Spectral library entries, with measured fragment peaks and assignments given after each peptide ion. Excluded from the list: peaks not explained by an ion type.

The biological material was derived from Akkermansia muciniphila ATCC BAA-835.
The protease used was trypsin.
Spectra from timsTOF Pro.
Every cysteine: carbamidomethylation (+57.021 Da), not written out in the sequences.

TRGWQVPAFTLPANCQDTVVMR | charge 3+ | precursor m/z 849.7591
1290.583; 1.00 (y11)
2547.252; 0.46 (parent)
1144.589; 0.39 (b10)
620.830; 0.26 (b11-NH3(2+))
620.330; 0.25 (b11-H2O(2+))
728.380; 0.24 (b6)
1699.834; 0.23 (b15)
563.792; 0.12 (b10-H2O(2+))
1819.868; 0.12 (y16)
1272.561; 0.11 (y11-H2O)
1122.496; 0.09 (y9)
702.338; 0.07 (y12(2+))
896.458; 0.05 (b8)
306.158; 0.04 (y2)
629.339; 0.04 (b11(2+))
636.787; 0.04 (y11-H2O(2+))
914.444; 0.04 (b16(2+))
713.387; 0.03 (b13(2+))
1257.665; 0.03 (b11)
283.137; 0.03 (PAN internal)
678.365; 0.03 (b12(2+) M+1)
720.385; 0.02 (y6)
677.868; 0.02 (b12(2+))
700.387; 0.02 (a6)
553.247; 0.02 (y9-NH3(2+))
303.172; 0.02 (y5(2+))
752.869; 0.02 (y13(2+))
761.415; 0.01 (b14-H2O(2+))
910.452; 0.01 (y16(2+))
Confidence in the match: 99%

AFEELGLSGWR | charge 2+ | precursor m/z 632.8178
675.354; 1.00 (y6)
788.441; 0.36 (y7)
477.199; 0.32 (b4)
618.330; 0.23 (y5)
505.249; 0.21 (y4)
917.481; 0.19 (y8)
1046.524; 0.13 (y9)
418.219; 0.11 (y3)
590.278; 0.11 (b5)
562.285; 0.10 (a5)
348.157; 0.08 (b3)
1193.591; 0.07 (y10)
449.200; 0.06 (a4)
259.091; 0.06 (EE internal)
219.115; 0.05 (b2)
900.452; 0.05 (y8-NH3)
760.387; 0.05 (b7)
647.302; 0.04 (b6)
1028.528; 0.03 (y9-H2O)
241.081; 0.03 (EE-H2O internal)
394.726; 0.03 (y7(2+))
429.199; 0.02 (EELG internal)
514.762; 0.02 (y9-H2O(2+))
354.162; 0.02 (EEL-H2O internal)
277.116; 0.02 (FE internal)
372.177; 0.02 (EEL internal)
Confidence in the match: 99%

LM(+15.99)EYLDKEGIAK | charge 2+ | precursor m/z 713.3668
1425.725; 1.00 (parent)
1312.642; 0.14 (y11)
873.501; 0.05 (y8)
390.173; 0.04 (b3)
645.395; 0.03 (y6)
760.417; 0.03 (y7)
1165.608; 0.03 (y10)
388.260; 0.02 (y4)
428.255; 0.02 (y8-H2O(2+))
261.125; 0.02 (b2)
489.234; 0.01 (b4-CH4SO)
326.171; 0.01 (b3-CH4SO)
574.804; 0.01 (y10-NH3(2+))
781.339; 0.01 (b6)
Confidence in the match: 99%

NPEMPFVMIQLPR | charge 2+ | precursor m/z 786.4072
1571.802; 1.00 (parent)
472.184; 0.29 (b4)
341.145; 0.26 (b3)
1100.619; 0.24 (y9)
1457.760; 0.24 (y12)
757.434; 0.17 (y6)
212.105; 0.14 (b2)
324.117; 0.09 (b3-NH3)
626.396; 0.08 (y5)
777.396; 0.06 (parent-H2O(2+))
513.309; 0.06 (y4)
1231.661; 0.05 (y10)
455.163; 0.04 (b4-NH3)
550.816; 0.04 (y9(2+))
569.236; 0.03 (b5)
454.172; 0.03 (b4-H2O)
475.232; 0.03 (MPFV internal)
368.230; 0.03 (y3-NH3)
542.304; 0.02 (y9-NH3(2+))
195.078; 0.02 (b2-NH3)
720.369; 0.02 (y12-H2O(2+))
609.377; 0.02 (y5-NH3)
255.147; 0.02 (y2-NH3)
385.258; 0.02 (y3)
680.852; 0.02 (y11(2+))
815.369; 0.02 (b7)
272.171; 0.01 (y2)
344.197; 0.01 (PFV internal)
Confidence in the match: 99%